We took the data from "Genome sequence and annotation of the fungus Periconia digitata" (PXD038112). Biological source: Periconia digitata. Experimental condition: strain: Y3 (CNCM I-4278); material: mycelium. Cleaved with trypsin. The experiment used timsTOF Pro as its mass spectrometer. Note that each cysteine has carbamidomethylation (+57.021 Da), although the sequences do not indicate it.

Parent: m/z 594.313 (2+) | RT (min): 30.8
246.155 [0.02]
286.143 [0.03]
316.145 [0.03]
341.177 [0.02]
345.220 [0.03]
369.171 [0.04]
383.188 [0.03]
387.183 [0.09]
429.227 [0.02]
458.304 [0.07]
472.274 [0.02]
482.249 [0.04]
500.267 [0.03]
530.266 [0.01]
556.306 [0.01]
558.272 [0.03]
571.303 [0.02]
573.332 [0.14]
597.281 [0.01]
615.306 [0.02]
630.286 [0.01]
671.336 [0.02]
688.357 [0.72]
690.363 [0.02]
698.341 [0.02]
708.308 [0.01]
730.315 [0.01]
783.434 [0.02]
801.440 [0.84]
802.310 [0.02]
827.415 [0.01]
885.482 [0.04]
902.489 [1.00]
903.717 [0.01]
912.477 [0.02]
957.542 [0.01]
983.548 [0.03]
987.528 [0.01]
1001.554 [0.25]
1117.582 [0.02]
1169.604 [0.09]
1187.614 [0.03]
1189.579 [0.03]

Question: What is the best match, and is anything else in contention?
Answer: ADVTLDDLVAR
Estimated probability: 99%
Other candidates: none

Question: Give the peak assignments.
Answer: {"246.155": "y2", "286.143": "b3", "316.145": "int(DVT)", "345.220": "y3", "369.171": "b4-H2O", "387.183": "b4", "458.304": "y4", "472.274": "a5", "482.249": "b5-H2O", "500.267": "b5", "556.306": "y5-NH3", "573.332": "y5", "597.281": "b6-H2O", "671.336": "y6-NH3", "688.357": "y6", "730.315": "b7", "783.434": "y7-H2O", "801.440": "y7", "902.489": "y8", "983.548": "y9-H2O", "1001.554": "y9", "1187.614": "prec"}

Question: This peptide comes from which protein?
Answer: ferroxidase (PDIGIT_LOCUS1225, A0A9W4U349), residues 92 to 102.

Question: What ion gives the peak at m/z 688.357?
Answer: m/z 688.357 is labelled y6, which refers to the last 6 residues (DDLVAR), charge 1+.

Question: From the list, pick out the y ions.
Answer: y2, y3, y4, y5, y6, y7, y8 and y9.

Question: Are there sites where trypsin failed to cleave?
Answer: No, none.